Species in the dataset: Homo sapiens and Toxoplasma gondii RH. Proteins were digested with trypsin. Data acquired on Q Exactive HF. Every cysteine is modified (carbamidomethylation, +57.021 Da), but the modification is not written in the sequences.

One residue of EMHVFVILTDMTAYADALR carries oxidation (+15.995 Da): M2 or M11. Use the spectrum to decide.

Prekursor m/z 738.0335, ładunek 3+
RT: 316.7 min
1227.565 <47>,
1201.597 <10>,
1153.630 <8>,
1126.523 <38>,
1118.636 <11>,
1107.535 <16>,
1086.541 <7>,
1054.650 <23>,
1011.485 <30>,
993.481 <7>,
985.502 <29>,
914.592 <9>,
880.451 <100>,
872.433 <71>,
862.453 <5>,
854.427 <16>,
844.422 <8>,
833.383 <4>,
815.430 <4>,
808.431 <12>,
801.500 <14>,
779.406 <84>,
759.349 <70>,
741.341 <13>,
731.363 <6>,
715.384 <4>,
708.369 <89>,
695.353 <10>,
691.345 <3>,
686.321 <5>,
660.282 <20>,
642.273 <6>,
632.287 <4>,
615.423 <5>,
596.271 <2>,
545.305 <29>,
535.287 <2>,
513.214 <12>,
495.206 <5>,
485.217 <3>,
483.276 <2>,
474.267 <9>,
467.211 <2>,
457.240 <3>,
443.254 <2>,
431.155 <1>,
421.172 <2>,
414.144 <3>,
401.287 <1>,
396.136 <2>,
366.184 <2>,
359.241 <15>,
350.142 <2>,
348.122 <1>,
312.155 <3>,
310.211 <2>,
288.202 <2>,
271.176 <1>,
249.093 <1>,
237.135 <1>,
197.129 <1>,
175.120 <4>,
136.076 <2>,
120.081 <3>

M2, not M11, is consistent with b6+ at 759.349, b7+ at 872.433 and y11+ at 1227.565. Modification site M2, peptide EM(ox)HVFVILTDMTAYADALR.

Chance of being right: 0.99
What each peak is:
ion	m/z
imm(F)	120.081
imm(Y)	136.076
y1+	175.120
HV internal	237.135
a2+	249.093
y2-NH3+	271.176
y2+	288.202
TDM internal	348.122
y3+	359.241
b3-H2O+	396.136
b3+	414.144
AYAD internal	421.172
ILTD internal	443.254
y4-NH3+	457.240
y4+	474.267
a4+	485.217
b4-H2O+	495.206
b4+	513.214
y5+	545.305
a5+	632.287
b5-H2O+	642.273
b5+	660.282
y6-NH3+	691.345
b6-CH4SO+	695.353
y6+	708.369
b6-H2O+	741.341
b6+	759.349
y7+	779.406
b7-CH4SO+	808.431
b7-H2O+	854.427
b7+	872.433
y8+	880.451
y9-H2O+	993.481
y9+	1011.485
y10+	1126.523
b10+	1201.597
y11+	1227.565